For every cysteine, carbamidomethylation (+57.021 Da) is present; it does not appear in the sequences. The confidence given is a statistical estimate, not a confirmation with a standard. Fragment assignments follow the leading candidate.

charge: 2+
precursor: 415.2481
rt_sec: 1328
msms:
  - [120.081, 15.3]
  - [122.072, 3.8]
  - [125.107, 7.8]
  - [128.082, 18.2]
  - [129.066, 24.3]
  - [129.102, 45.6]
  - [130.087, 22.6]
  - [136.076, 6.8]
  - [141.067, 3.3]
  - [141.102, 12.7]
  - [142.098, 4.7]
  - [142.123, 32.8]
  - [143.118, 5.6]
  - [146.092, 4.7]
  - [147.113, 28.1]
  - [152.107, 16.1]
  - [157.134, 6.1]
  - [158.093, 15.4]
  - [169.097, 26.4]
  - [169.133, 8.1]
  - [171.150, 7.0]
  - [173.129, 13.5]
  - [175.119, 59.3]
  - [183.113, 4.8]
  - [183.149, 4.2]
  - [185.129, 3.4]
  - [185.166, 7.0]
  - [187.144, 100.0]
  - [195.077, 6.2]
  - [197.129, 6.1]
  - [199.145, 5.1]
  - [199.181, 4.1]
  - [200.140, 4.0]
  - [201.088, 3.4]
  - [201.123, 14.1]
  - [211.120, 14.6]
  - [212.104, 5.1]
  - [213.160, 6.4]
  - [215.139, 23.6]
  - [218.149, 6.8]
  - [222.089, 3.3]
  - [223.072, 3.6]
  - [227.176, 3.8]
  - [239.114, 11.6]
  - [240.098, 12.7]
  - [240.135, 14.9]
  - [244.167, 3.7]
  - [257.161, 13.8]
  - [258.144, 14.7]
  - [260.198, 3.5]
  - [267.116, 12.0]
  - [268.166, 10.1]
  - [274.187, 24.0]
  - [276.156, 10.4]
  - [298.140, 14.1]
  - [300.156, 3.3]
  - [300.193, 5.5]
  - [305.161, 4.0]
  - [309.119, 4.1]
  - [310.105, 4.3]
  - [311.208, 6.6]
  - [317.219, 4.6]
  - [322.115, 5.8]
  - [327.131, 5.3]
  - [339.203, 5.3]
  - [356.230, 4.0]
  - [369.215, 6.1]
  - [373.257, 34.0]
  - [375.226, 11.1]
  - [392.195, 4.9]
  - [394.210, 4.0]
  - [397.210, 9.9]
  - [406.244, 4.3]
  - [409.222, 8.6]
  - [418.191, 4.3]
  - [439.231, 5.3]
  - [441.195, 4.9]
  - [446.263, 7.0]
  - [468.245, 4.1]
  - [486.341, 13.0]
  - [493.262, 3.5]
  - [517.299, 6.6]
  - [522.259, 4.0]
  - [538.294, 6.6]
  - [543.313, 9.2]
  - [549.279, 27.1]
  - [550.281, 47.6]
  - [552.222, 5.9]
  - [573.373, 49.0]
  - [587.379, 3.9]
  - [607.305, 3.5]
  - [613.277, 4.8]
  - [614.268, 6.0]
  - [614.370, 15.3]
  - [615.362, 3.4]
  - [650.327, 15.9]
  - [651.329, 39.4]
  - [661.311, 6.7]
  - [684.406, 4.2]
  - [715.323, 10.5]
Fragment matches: 175.119 -> y1 +R, 274.187 -> y2 +V, 373.257 -> y3 +V, 486.341 -> y4 +L, 573.373 -> y5 +S, 158.093 -> y1-NH3, 257.161 -> y2-NH3, 356.230 -> y3-NH3, 684.406 -> y6-NH3, 239.114 -> b2-H2O, 240.098 -> b2-NH3, 327.131 -> b3-NH3, 439.231 -> b4-H2O, 538.294 -> b5-H2O, 406.244 -> prec-H2O 2+, 300.193 -> internal SLV
Putative IDs:
* QQSLVVR	very high
Modified residues: none
Monoisotopic mass: 828.4818 Da
Precursor error: -0.1 ppm
Explained intensity: 22%
Source protein: Phage shock protein A (pspA, B4EWK6)
Species: Proteus mirabilis

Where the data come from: The study's record names Candida albicans and Proteus mirabilis HI4320. The study asks why coinfection of enterocytes with Candida albicans and Proteus mirabilis causes more host cell damage than either microbe alone. For proteomics, P. mirabilis was grown in plain cell culture medium (KBM) or in Candida-conditioned KBM (CCM) for 5 h. Bacterial pellets (proteome) and supernatants (secretome) were analysed to compare hemolysin HpmA abundance. Proteolysis: trypsin. Measured on Q Exactive HF.